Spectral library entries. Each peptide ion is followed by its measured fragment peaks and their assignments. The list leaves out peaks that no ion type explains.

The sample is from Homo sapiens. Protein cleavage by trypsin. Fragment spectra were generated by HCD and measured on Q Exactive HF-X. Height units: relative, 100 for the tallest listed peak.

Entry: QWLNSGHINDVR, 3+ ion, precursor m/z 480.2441
101.0715	12	a1
110.0714	48	immonium H
159.0915	8	immonium W
175.1182	23	y1
251.1498	19	int(HI)
274.1864	100	y2
403.1891	10	b7-H2O++
449.2290	7	y8++
474.2389	9	precursor-H2O+++
503.2544	10	y4
506.2491	10	y9++
562.7905	9	y10++
574.2646	9	b10-H2O++
616.3406	16	y5
Match probability: 99%